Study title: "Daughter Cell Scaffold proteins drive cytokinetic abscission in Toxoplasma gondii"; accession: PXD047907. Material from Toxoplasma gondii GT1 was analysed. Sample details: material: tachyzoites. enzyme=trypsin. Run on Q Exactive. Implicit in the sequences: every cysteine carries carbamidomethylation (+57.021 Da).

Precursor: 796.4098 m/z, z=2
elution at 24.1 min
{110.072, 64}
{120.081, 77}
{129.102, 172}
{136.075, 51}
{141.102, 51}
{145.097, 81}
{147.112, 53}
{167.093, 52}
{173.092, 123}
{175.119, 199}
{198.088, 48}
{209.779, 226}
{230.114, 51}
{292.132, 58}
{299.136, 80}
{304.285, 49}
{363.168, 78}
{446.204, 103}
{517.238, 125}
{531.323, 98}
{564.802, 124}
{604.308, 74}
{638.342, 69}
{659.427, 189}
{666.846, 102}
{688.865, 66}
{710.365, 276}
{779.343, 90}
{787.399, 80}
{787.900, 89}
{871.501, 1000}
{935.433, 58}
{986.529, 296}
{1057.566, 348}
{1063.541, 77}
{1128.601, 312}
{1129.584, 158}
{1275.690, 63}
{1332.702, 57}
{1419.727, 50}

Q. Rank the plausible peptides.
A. TASGFAADPDKSAVVR
P(correct): 99%
Not ruled out: n/a

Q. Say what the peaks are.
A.
mz,ion
175.12,y1
531.32,y5
659.43,y6
871.50,y8
986.53,y9
1057.57,y10
1128.60,y11
564.80,y11²⁺
638.34,y12²⁺
1332.70,y13
666.85,y13²⁺
1419.73,y14
710.37,y14²⁺
173.09,b2
299.14,b4-H2O
446.20,b5-H2O
517.24,b6-H2O
145.10,a2
787.40,p-H2O²⁺
787.90,p-NH3²⁺
292.13,int SGF
363.17,int ASGF
120.08,imm(F)

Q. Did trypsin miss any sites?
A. Missed sites: 1, after K11.